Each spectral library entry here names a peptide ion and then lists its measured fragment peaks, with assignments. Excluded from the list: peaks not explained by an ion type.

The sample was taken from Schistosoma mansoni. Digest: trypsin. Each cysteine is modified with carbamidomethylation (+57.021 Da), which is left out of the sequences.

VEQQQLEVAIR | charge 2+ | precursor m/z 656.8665
<pre>
101.072:45.4 Imm-Q
102.055:13.3 Imm-E
158.093:5.0 y1-NH3+
175.119:46.2 y1+
185.129:5.4 AI internal
201.123:37.6 a2+
229.119:29.8 b2+
240.098:42.0 EQ-H2O internal
243.135:4.3 LE internal
257.125:20.2 QQ internal
258.109:6.8 EQ internal
271.178:4.7 y2-NH3+
288.203:16.1 y2+
357.178:12.8 b3+
359.240:44.9 y3+
385.186:4.7 QQQ internal
458.309:53.5 y4+
485.239:6.3 b4+
569.341:6.5 y5-H2O+
587.351:79.0 y5+
700.435:99.8 y6+
810.483:10.1 y7-H2O+
811.474:24.9 y7-NH3+
828.493:100.0 y7+
938.544:4.7 y8-H2O+
939.531:15.8 y8-NH3+
956.553:91.3 y8+
1067.589:31.4 y9-NH3+
1084.614:62.6 y9+
</pre>
ID confidence: 0.99

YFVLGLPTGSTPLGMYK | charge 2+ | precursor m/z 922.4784
<pre>
129.102:44.4 y1-H2O+
130.086:16.3 y1-NH3+
136.076:86.0 Imm-Y
147.113:21.7 y1+
268.165:15.3 GLP internal
270.180:19.5 VLG internal
283.144:77.5 a2+
284.197:12.2 LGL internal
310.177:9.2 y2+
311.139:88.6 b2+
410.207:20.1 b3+
498.240:17.9 y4+
708.377:100.0 y6+
953.472:19.5 y9+
1054.514:12.7 y10+
1151.582:65.5 y11+
</pre>
ID confidence: 0.90

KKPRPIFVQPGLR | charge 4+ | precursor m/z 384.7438
<pre>
112.087:2.0 Imm-R-NH3
120.081:100.0 Imm-F
129.102:51.4 b2++
155.081:3.3 PG internal
158.093:6.9 y1-NH3+
175.119:36.9 y1+
268.166:2.0 PGL internal
288.204:2.0 y2+
345.224:17.8 y3+
425.251:3.3 y4-NH3+
442.277:74.4 y4+
553.311:20.3 y5-NH3+
611.368:18.7 PRPIF internal
710.437:5.4 PRPIFV internal
720.486:4.2 b6+
966.622:3.5 b8+
</pre>
ID confidence: 0.99